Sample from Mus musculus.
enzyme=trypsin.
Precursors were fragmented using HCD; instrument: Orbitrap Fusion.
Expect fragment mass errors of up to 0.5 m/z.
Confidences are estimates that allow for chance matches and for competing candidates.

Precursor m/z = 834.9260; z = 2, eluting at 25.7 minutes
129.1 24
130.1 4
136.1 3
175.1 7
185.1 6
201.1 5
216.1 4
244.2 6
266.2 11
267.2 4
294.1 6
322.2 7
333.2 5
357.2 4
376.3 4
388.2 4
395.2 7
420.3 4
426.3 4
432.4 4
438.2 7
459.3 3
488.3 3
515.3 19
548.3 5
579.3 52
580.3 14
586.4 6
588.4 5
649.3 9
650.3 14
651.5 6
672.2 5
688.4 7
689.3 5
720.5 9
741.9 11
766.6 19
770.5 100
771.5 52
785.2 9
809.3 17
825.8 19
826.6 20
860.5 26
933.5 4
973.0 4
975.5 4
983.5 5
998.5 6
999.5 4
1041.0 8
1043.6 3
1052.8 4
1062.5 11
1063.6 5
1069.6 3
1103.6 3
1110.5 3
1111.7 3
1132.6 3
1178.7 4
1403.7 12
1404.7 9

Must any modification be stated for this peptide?
None to report.

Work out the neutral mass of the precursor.
1667.837 Da, calculated as (m/z − 1.00728) × 2.

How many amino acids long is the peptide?
A total of 14 residues.

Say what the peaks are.
175.1 is y1, 266.2 is b2, 322.2 is y2, 420.3 is b4-H2O, 438.2 is b4, 488.3 is y8 2+, 548.3 is b5-H2O, 650.3 is y5, 651.5 is y5 M+1, 766.6 is y13 2+, 809.3 is b7, 825.8 is prec-H2O 2+, 860.5 is y7, 975.5 is y8, 1103.6 is y9, 1132.6 is b10, 1403.7 is y12, 1404.7 is y12 M+1

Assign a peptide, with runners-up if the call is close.
- HKGDQQDPLLSQFR [almost certain]

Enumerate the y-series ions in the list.
y1, y2, y5, y7, y8, y9, y12 and y13.

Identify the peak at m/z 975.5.
The ion observed at m/z 975.5 is y8. It represents the last 8 residues (DPLLSQFR), charge 1+.

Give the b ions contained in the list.
b2, b4, b7 and b10.

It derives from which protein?
Gem (Nuclear organelle) associated protein 4 (Gemin4, Q6P6L6), residues 170 to 183.